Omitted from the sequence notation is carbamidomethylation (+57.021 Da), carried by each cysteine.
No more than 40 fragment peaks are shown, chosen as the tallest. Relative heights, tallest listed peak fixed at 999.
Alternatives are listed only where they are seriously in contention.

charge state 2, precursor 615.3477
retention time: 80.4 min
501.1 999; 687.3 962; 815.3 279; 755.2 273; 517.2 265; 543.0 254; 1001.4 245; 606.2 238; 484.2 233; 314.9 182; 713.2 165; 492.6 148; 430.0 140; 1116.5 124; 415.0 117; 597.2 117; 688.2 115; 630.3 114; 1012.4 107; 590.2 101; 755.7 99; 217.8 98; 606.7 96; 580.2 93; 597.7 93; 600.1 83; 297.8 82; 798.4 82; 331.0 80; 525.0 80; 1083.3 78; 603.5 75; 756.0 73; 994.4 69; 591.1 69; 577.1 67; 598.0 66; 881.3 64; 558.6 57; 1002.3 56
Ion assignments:
| m/z | ion |
|---|---|
| 217.8 | y2 +AK |
| 331.0 | y3 +I |
| 430.0 | y4 +V |
| 517.2 | y5 +S |
| 630.3 | y6 +L |
| 687.3 | y7 +G |
| 815.3 | y8 +Q |
| 1001.4 | y9 +W |
| 501.1 | y9²⁺ |
| 1116.5 | y10 +D |
| 558.6 | y10²⁺ |
| 415.0 | b3 +IDW |
| 543.0 | b4 +Q |
| 600.1 | b5 +G |
| 713.2 | b6 +L |
| 1012.4 | b9 +SVI |
| 1083.3 | b10 +A |
| 798.4 | y8-NH3 |
| 525.0 | b4-H2O |
| 881.3 | b8-H2O |
| 994.4 | b9-H2O |
| 606.2 | p-H2O²⁺ |
| 688.2 | y7 iso1 |
| 1002.3 | y9 iso1 |
Rank 1: IDWQGLSVIAK
Probability: 99%
Formula: C57H92N14O16
Monoisotopic mass: 1228.6816 Da
Precursor mass error: -0.6 ppm
Matched intensity: 72%
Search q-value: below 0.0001
Precursor neutral mass: 1228.681 Da
Residues whose order the peaks leave open: none

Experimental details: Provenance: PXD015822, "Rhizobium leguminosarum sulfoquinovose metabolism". The sample is from Rhizobium cf. leguminosarum. The sample: material: whole cell lysate; treatment: sulfoquinovose. Digestion enzyme: trypsin. Recorded with CID fragmentation (instrument: LTQ Orbitrap Elite). Fragment masses are of low resolution, good to about 0.5 m/z.